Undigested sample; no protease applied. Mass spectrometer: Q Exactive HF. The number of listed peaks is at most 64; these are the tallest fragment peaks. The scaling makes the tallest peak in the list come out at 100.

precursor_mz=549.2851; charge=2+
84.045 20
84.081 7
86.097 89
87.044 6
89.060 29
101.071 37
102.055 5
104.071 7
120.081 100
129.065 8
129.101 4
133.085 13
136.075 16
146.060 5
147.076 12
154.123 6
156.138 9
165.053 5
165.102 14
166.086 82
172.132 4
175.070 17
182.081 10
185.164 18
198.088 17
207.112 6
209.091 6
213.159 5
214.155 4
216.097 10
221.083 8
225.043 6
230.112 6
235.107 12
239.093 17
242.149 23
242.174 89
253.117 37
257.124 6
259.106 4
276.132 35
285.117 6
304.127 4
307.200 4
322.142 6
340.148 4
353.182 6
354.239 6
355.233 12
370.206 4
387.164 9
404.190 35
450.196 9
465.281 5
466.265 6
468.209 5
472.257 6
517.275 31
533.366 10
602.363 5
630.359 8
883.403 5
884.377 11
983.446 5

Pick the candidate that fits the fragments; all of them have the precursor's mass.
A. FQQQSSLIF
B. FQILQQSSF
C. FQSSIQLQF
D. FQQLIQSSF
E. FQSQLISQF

The answer is FQQLIQSSF, option D. How many b and y ions does each candidate match? 3 for A, 6 for B, 3 for C, 8 for D and 2 for E.

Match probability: 99%
Peaks accounted for:
120.081 → Imm-F
86.097 → Imm-L/I
166.086 → y1
101.071 → Imm-Q
253.117 → y2
404.190 → b3
276.132 → b2
517.275 → b4
242.149 → int(QL)
84.045 → Imm-Q-NH3
175.070 → int(SS)
198.088 → int(QS-H2O)
355.233 → int(QLI)
235.107 → y2-H2O
147.076 → int(SS-CO)
216.097 → int(QS)
450.196 → y4-H2O
387.164 → b3-NH3
630.359 → b5
322.142 → y3-H2O
257.124 → int(QQ)
602.363 → a5
468.209 → y4
340.148 → y3
214.155 → int(QL-CO)
370.206 → int(QQL)
259.106 → b2-NH3